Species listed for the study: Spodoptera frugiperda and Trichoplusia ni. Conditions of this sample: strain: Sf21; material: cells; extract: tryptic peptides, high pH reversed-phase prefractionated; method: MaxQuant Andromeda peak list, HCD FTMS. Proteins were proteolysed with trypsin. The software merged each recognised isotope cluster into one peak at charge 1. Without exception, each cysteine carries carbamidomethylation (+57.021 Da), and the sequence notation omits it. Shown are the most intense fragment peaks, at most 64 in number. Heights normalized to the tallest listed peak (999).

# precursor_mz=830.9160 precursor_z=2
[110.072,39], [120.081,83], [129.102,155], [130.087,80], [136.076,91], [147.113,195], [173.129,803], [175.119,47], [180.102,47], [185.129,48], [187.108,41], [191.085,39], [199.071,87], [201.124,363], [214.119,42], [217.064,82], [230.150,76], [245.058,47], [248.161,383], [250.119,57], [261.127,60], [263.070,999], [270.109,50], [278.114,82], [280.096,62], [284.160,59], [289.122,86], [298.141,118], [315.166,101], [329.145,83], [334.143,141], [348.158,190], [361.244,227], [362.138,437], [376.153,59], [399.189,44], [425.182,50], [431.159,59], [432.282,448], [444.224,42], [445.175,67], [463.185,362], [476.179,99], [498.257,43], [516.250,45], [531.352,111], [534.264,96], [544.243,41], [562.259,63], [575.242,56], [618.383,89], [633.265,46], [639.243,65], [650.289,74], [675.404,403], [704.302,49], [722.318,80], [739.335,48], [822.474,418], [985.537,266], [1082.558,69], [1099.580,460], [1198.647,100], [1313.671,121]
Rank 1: SIM[+15.9949]DVNYFGSVALTK
Estimated confidence: 99%
Modified residues: oxidation on M3
Molecular formula: C74H117N17O24S
Monoisotopic mass: 1659.8178 Da
Mass error: -0.2 ppm
Bond coverage: 13 of 14
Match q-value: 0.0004
Protein match: Dehydrogenase/reductase SDR family protein 7-like (LOC118267318, A0A2H1X2R5)
Neutral mass: 1659.817 Da
Order taken from the database: S1-I2
Explained peaks:
y1	147.113
y2	248.161
y3	361.244
y4	432.282
y5	531.352
y6	618.383
y7	675.404
y8	822.474
y9	985.537
y10	1099.580
y11	1198.647
y12	1313.671
b2	201.124
b3	348.158
b4	463.185
b5	562.259
y1-H2O	129.102
y1-NH3	130.087
y2-H2O	230.150
y10-NH3	1082.558
b3-CH4SO	284.160
b4-CH4SO	399.189
b4-H2O	445.175
b5-CH4SO	498.257
b5-H2O	544.243
a2	173.129
a5	534.264
internal AL	185.129
internal SV	187.108
internal VN	214.119
internal NY-CO	250.119
internal IM[+15.9949]	261.127
internal M[+15.9949]D	263.070
internal NY	278.114
internal GSVA	315.166
internal DVN	329.145
internal M[+15.9949]DV	362.138
internal IM[+15.9949]D	376.153
internal NYF	425.182
internal M[+15.9949]DVN	476.179
imm. F	120.081
imm. Y	136.076